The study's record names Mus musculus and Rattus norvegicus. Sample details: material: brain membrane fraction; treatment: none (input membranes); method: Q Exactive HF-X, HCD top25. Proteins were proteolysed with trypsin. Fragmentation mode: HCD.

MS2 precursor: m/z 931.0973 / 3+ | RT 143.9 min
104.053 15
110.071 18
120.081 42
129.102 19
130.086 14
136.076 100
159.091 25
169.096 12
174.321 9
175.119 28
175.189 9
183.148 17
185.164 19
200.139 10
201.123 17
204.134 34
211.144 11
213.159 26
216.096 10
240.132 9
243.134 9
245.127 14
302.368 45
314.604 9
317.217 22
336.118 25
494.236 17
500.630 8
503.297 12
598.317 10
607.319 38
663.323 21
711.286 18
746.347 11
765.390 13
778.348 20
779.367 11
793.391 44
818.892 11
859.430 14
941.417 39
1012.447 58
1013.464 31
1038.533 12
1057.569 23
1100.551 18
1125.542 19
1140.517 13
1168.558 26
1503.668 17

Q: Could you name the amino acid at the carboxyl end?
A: K (lysine).

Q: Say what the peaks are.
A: 104.053 imm(M); 110.071 imm(H); 120.081 imm(F); 129.102 y1-H2O; 130.086 y1-NH3; 136.076 imm(Y); 159.091 imm(W); 201.123 a2; 204.134 y2; 245.127 int(PF); 317.217 y3; 336.118 int(YGD); 494.236 b4; 503.297 y4; 607.319 b5; 663.323 y5; 711.286 int(PFMYGD); 778.348 y6; 793.391 b6; 941.417 y7; 1012.447 y8; 1013.464 y8 iso1; 1125.542 y9; 1140.517 y18-H2O²⁺; 1168.558 b9; 1503.668 b12

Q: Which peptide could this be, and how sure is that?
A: DLQHIWPFMYGDYIAYDC[Carbamidomethyl]WLGK
ID confidence: 99%

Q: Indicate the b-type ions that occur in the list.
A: b4, b5, b6, b9 and b12.